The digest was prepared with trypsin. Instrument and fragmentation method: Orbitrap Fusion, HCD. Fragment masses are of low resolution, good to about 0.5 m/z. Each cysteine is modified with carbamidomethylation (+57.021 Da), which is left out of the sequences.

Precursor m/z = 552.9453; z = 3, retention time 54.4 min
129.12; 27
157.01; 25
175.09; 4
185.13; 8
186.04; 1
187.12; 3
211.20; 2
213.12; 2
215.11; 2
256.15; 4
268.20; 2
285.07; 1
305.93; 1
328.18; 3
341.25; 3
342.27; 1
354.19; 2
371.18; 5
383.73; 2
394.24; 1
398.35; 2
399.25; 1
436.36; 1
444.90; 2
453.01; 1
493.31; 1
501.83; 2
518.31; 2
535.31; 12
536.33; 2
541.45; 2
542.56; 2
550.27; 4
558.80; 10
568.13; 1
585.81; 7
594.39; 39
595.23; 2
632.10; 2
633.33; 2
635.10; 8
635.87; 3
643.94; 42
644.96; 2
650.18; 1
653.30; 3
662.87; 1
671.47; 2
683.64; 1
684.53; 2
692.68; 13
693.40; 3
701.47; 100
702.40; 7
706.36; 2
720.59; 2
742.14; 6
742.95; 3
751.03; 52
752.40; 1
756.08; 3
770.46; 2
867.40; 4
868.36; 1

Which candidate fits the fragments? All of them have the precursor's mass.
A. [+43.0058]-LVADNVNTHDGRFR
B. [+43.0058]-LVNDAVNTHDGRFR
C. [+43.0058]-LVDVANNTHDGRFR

C, namely [+43.0058]-LVDVANNTHDGRFR. Totals of matched b and y ions: 12 for A, 13 for B and 17 for C.

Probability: 85%
Ions assigned: 175.09 -> y1 +R | 535.31 -> y4 +GRF | 268.20 -> y4++ | 558.80 -> y9++ | 594.39 -> y10++ +A | 643.94 -> y11++ +V | 701.47 -> y12++ +D | 751.03 -> y13++ +V | 157.01 -> b1 +[+43.0058]-L | 256.15 -> b2 +V | 371.18 -> b3 +D | 129.12 -> a1 | 692.68 -> y12-H2O++ or y12-NH3++ | 536.33 -> y4 iso1